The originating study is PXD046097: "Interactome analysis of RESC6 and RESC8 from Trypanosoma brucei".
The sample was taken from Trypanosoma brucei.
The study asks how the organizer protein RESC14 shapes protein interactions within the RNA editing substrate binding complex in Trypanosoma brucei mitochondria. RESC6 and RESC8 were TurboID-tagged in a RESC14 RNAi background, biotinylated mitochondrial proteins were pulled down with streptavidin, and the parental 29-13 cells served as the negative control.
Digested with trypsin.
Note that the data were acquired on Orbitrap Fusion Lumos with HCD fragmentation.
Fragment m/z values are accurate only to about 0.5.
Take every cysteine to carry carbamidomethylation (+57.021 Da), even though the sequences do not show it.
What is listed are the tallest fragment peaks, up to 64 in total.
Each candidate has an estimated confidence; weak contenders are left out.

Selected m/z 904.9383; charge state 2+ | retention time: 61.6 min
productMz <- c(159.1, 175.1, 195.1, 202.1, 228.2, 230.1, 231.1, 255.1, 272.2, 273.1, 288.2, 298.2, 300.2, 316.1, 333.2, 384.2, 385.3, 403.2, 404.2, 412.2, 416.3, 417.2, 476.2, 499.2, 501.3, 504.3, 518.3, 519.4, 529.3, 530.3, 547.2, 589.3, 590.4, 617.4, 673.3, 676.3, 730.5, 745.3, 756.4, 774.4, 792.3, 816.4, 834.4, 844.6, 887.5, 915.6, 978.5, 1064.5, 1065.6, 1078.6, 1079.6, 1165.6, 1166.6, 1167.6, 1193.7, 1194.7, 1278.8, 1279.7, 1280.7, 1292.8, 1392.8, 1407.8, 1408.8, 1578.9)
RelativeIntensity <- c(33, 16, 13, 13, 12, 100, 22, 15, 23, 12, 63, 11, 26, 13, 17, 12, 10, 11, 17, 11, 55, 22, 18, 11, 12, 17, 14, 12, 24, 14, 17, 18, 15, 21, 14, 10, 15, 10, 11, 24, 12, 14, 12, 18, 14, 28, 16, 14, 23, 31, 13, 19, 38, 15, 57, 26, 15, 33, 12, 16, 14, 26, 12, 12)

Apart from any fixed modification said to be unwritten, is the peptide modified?
No, nothing to report.

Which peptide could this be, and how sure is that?
GGSAEDVDYANLLTDIR
Assignment confidence: 0.99
Other candidates: nothing close

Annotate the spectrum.
175.1 (y1), 202.1 (b3), 255.1 (b4-H2O), 273.1 (b4), 288.2 (y2), 384.2 (b5-H2O), 403.2 (y3), 499.2 (b6-H2O), 504.3 (y4), 617.4 (y5), 730.5 (y6), 844.6 (y7), 915.6 (y8), 1078.6 (y9), 1079.6 (y9 isotope), 1193.7 (y10), 1194.7 (y10 isotope), 1292.8 (y11), 1407.8 (y12), 1408.8 (y12 isotope)

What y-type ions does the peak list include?
y1, y2, y3, y4, y5, y6, y7, y8, y9, y10, y11 and y12.